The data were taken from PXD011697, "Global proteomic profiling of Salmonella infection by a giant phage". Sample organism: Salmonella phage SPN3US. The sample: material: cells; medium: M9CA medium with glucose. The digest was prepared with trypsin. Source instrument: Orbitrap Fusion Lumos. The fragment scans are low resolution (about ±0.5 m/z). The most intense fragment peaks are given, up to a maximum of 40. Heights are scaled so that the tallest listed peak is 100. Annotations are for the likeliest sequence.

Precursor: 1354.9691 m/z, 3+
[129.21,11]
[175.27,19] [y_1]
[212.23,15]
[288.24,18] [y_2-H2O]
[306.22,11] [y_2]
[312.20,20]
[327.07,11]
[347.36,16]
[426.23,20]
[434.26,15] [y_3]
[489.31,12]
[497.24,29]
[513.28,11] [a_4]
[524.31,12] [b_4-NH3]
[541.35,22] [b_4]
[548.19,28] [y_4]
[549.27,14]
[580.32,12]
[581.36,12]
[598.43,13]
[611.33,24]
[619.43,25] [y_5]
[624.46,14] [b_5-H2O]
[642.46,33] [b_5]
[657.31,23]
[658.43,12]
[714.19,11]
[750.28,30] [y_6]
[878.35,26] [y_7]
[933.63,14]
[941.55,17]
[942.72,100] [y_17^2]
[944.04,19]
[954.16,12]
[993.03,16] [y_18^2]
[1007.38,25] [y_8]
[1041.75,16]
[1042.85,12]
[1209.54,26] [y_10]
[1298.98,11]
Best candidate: KLWLTPSQQTDGINPDVNATPGGYNSVSDEQMANQMR [good, 90%]
Modifications: none | Calculated monoisotopic mass: 4061.8847 Da | Mass error: +0.2 ppm | Explained intensity: 55% | Cleavages seen: 13 of 36 | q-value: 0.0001 | From protein: Putative virion structural protein 24 (SPN3US_0255, G5DEZ8) | Stretches of unproven order: K1-L4, P6-A19, P21-V27, S28-D29